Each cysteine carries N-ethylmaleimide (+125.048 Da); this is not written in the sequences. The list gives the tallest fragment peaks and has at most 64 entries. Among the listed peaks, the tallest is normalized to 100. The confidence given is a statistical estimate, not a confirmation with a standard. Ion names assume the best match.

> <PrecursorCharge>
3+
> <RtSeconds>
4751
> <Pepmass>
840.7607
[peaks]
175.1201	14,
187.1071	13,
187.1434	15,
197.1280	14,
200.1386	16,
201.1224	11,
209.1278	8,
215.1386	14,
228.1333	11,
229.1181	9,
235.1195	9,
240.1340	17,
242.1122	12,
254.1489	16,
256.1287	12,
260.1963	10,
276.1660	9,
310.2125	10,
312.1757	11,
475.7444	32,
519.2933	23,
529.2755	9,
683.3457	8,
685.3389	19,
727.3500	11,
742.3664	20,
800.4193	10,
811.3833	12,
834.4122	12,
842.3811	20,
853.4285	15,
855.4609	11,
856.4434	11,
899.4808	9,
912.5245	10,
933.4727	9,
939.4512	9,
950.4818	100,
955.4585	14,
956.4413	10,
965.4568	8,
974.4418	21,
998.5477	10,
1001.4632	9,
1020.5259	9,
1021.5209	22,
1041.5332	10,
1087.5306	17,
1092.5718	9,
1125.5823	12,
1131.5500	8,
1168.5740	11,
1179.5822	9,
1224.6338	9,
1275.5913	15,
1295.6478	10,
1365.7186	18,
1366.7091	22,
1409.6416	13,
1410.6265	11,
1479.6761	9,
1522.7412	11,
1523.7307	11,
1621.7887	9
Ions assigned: y1 +R at 175.1201, y2 +H at 312.1757, y5 +PFE at 685.3389, y7 +PA at 853.4285, y8 +P at 950.4818, y8(2+) at 475.7444, y9 +A at 1021.5209, y11 +SA at 1179.5822, y13 +DD at 1409.6416, y15 +VL at 1621.7887, b2 +VS at 187.1071, b9 at 800.4193, b10 +V at 899.4808, b11 +V at 998.5477, b3-H2O at 256.1287, internal-AAP at 240.1340
Rank 1: VSSAAEAAIVVLDDSAAPPAPFEHR (prob. 0.99)
Modifications: none | Molecular formula: C111H174N30O37 | Calculated mass: 2519.2656 Da | Matched intensity: 35% | Bonds covered: 12 of 24 | Residues the ladder does not order: V1-S2, S3-I9, S15-A16, P19-A20, P21-E23

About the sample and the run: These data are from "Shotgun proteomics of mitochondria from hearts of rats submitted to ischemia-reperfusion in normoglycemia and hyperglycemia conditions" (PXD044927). Taxon: Rattus norvegicus. Study of how hyperglycemia affects heart sensitivity to ischemia-reperfusion. Isolated rat hearts were perfused ex vivo with normoglycemic or hyperglycemic Krebs-Henseleit buffer and submitted to ischemia-reperfusion, and cardiac mitochondria were analysed by label-free shotgun proteomics. Conditions of this sample: material: cardiac mitochondria; treatment: ex vivo ischemia-reperfusion; medium: hyperglycemic Krebs-Henseleit buffer. The proteins underwent trypsin digestion. MS/MS acquired on Q Exactive HF.